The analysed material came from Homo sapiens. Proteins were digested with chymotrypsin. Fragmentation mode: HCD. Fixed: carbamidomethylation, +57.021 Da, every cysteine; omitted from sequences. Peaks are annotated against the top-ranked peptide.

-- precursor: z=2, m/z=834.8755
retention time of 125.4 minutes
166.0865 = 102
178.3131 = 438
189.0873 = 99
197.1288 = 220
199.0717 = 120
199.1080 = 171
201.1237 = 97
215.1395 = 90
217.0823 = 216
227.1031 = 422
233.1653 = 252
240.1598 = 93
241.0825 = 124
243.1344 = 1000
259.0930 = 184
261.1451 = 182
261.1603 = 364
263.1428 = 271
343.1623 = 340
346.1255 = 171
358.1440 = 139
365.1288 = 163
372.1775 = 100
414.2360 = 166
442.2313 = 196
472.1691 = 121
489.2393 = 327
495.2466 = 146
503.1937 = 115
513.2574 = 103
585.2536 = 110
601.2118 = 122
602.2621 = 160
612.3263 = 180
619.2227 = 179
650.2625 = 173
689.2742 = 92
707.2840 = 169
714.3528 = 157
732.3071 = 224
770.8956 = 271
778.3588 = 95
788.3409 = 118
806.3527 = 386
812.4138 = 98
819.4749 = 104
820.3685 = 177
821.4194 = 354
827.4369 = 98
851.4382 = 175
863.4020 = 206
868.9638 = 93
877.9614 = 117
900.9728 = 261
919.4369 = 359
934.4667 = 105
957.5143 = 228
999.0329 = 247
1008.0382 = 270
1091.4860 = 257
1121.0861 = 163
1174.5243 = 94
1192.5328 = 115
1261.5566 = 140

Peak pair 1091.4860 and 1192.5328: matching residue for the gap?
The spacing of 101.0468 matches threonine (T), whose residue mass is 101.0477.

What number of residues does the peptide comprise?
16 residues long.

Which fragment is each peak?
y2-H2O at 243.13; b8 at 806.35; b9 at 919.44; b4 at 343.16; b11 at 1091.49; y7-H2O at 732.31; y8 at 863.40; b5 at 442.23; y2 at 261.15; internal-SEE at 346.13; a5 at 414.24; internal-CGF at 365.13; b6 at 602.26; b13-H2O at 1261.56; b8-H2O at 788.34; b12 at 1192.53; y3-H2O at 372.18; a8 at 778.36; b12-H2O at 1174.52

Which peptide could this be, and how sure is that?
VGADVCGFLGN(deam)TSEEL
Estimated probability: 0.98
Other candidates: none found